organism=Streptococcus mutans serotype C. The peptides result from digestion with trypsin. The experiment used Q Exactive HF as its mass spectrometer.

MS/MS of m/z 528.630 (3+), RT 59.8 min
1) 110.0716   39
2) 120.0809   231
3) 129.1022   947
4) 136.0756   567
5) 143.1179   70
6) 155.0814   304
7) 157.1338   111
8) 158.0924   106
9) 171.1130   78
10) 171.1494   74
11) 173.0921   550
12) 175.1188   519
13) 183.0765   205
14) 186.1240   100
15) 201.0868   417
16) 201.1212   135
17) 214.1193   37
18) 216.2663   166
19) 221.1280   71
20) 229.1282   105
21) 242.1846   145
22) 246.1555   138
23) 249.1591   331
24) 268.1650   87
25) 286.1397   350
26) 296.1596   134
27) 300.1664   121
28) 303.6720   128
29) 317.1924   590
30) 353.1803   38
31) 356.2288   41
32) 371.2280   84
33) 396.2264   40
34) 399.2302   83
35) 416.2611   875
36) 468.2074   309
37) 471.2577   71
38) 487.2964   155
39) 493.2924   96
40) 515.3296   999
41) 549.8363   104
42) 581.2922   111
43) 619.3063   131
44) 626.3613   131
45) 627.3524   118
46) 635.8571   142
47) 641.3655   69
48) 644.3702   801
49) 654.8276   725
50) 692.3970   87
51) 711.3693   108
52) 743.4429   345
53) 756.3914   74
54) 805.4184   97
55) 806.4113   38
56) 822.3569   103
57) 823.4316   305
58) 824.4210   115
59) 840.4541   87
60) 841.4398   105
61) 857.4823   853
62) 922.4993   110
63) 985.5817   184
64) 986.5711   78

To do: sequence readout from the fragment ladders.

The neutral mass is 1582.868 Da for the 3+ precursor at m/z 528.630.

y ladder, read from the C-terminal end, beginning with water plus a proton (19.018):
y1 175.1188: +156.1010 = R
y2 246.1555: +71.0367 = A
y3 317.1924: +71.0369 = A
y4 416.2611: +99.0687 = V
y5 515.3296: +99.0685 = V
y6 644.3702: +129.0406 = E
y7 743.4429: +99.0727 = V
y8 857.4823: +114.0394 = N
y9 985.5817: +128.0994 = K
Subtracting the last y ion from MH+: 598.29 = a stretch that the mass alone does not identify

In the b series, reading runs from the N-terminus and begins at a proton (1.007):
b2 201.0868: +200.0795 = perhaps A + E (order unknown)
b? 841.4398: +640.3530 = a stretch that the mass alone does not identify

The complement of y 985.5817 lies 398.21 from b 201.0868: a stretch that the mass alone does not identify

Sequence with mass gaps: <gap 200.0795><gap 398.21>KNVEVVAAR.

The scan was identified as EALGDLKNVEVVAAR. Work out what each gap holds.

200.0795 Da is EA, whose residues add up to 200.080.
398.21 Da is LGDL, whose residues add up to 398.217.
The whole peptide comes to 1582.868 Da, against 1582.868 measured.

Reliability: confident
Fragment matches:
175.1188	y1
246.1555	y2
317.1924	y3
416.2611	y4
515.3296	y5
644.3702	y6
743.4429	y7
857.4823	y8
985.5817	y9
493.2924	y9^2
549.8363	y10^2
635.8571	y12^2
692.3970	y13^2
201.0868	b2
841.4398	b8
158.0924	y1-NH3
229.1282	y2-NH3
300.1664	y3-NH3
399.2302	y4-NH3
626.3613	y6-H2O
840.4541	y8-NH3
183.0765	b2-H2O
296.1596	b3-H2O
353.1803	b4-H2O
468.2074	b5-H2O
581.2922	b6-H2O
823.4316	b8-H2O
824.4210	b8-NH3
922.4993	b9-H2O
173.0921	a2
143.1179	internal LG-CO
171.1130	internal LG
186.1240	internal NV-CO
214.1193	internal NV
242.1846	internal LK
286.1397	internal LGD
356.2288	internal LKN
471.2577	internal DLKN